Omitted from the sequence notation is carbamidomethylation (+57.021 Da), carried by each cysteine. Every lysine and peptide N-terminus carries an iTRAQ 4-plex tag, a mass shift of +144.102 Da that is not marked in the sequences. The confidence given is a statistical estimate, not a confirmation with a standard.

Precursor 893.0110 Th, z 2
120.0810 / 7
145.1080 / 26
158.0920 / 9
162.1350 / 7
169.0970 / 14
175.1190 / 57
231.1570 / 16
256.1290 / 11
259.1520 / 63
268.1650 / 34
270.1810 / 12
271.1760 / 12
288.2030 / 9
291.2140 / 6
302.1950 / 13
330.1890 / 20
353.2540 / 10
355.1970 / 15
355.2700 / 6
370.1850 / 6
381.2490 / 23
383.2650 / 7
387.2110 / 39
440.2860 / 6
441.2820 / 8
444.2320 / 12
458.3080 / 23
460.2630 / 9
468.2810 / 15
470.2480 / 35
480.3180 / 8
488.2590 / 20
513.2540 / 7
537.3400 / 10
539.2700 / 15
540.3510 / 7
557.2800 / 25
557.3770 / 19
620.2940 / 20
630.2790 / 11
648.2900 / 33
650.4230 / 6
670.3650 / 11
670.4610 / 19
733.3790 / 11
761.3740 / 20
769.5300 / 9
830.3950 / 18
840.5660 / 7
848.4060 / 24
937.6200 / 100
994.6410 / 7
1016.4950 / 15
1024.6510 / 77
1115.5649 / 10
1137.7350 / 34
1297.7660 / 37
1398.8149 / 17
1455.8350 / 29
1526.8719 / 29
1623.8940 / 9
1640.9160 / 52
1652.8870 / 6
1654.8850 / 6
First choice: NAGTCLSPAVIVGLLR [99%]
Modifications: only the fixed ones; Elemental formula: C75[13C]3H137N22[15N]O22S; Precursor mass error: -1.4 ppm; Bonds covered: 14 of 15; Neutral mass: 1784.007 Da; Residues the ladder does not order: G13-L14
Annotation:
120.0810 / 7 (?)
145.1080 / 26 (cleaved tag)
158.0920 / 9 (y1-NH3)
162.1350 / 7 (?)
169.0970 / 14 (PA internal)
175.1190 / 57 (y1)
231.1570 / 16 (a1)
256.1290 / 11 (SPA internal)
259.1520 / 63 (b1)
268.1650 / 34 (PAV internal)
270.1810 / 12 (IVG internal)
271.1760 / 12 (y2-NH3)
288.2030 / 9 (y2)
291.2140 / 6 (?)
302.1950 / 13 (a2)
330.1890 / 20 (b2)
353.2540 / 10 (?)
355.1970 / 15 (SPAV internal)
355.2700 / 6 (?)
370.1850 / 6 (b3-NH3)
381.2490 / 23 (PAVI internal)
383.2650 / 7 (AVIV internal)
387.2110 / 39 (b3)
440.2860 / 6 (?)
441.2820 / 8 (y4-NH3)
444.2320 / 12 (?)
458.3080 / 23 (y4)
460.2630 / 9 (a4)
468.2810 / 15 (?)
470.2480 / 35 (b4-H2O)
480.3180 / 8 (PAVIV internal)
488.2590 / 20 (b4)
513.2540 / 7 (?)
537.3400 / 10 (PAVIVG internal)
539.2700 / 15 (?)
540.3510 / 7 (y5-NH3)
557.2800 / 25 (?)
557.3770 / 19 (y5)
620.2940 / 20 (a5)
630.2790 / 11 (b5-H2O)
648.2900 / 33 (b5)
650.4230 / 6 (?)
670.3650 / 11 (?)
670.4610 / 19 (y6)
733.3790 / 11 (a6)
761.3740 / 20 (b6)
769.5300 / 9 (y7)
830.3950 / 18 (b7-H2O)
840.5660 / 7 (y8)
848.4060 / 24 (b7)
937.6200 / 100 (y9)
994.6410 / 7 (?)
1016.4950 / 15 (b9)
1024.6510 / 77 (y10)
1115.5649 / 10 (b10)
1137.7350 / 34 (y11)
1297.7660 / 37 (y12)
1398.8149 / 17 (y13)
1455.8350 / 29 (y14)
1526.8719 / 29 (y15)
1623.8940 / 9 (?)
1640.9160 / 52 (?)
1652.8870 / 6 (?)
1654.8850 / 6 (?)

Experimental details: The sample derives from Mus musculus. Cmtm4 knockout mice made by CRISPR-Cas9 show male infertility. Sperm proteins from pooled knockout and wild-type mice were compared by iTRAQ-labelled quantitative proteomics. The sample: material: sperm; itraq mix: Cmtm4 knockout and wild type. Proteins were digested with trypsin. The peptides were measured on Q Exactive.